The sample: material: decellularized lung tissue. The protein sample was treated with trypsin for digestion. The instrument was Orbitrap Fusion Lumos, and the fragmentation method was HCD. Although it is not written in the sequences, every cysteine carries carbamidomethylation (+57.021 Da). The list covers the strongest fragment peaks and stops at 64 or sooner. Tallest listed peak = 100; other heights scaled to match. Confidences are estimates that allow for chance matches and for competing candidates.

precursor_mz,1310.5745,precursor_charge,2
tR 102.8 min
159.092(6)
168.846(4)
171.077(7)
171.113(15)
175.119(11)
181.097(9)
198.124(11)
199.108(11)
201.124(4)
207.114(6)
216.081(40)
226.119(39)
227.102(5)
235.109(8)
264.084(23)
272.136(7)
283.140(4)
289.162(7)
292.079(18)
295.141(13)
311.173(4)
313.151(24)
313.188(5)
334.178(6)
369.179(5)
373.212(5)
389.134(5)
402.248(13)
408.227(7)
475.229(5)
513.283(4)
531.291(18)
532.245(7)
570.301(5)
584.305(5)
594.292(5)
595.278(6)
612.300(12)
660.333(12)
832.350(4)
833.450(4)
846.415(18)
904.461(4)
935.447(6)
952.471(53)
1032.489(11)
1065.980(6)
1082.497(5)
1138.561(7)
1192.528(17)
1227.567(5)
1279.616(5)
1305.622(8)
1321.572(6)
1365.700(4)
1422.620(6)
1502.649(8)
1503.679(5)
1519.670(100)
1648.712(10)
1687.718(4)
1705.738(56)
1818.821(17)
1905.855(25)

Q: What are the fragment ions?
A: 1519.670 is y11, 1705.738 is y13, 226.119 is internal PQ, 1905.855 is y15, 313.151 is internal PQS, 264.084 is a2, 531.291 is y4, 846.415 is y6, 292.079 is b2, 1192.528 is y8, 1818.821 is y14, 171.113 is internal LG, 402.248 is y3, 295.141 is internal PQS-H2O, 660.333 is y5, 612.300 is internal PQSLGE, 198.124 is internal PQ-CO, 1032.489 is y7, 175.119 is y1, 199.108 is internal PT, 1648.712 is y12, 181.097 is internal PT-H2O, 1502.649 is y11-NH3, 272.136 is y2-NH3, 289.162 is y2, 1065.980 is y17^2, 159.092 is W immonium, 1422.620 is y10, 1321.572 is y9, 227.102 is internal EP, 389.134 is b3, 1687.718 is y13-H2O, 201.124 is internal SL, 513.283 is y4-H2O

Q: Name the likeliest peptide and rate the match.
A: CMPTPQSLGEPTECWWEEINR (99%)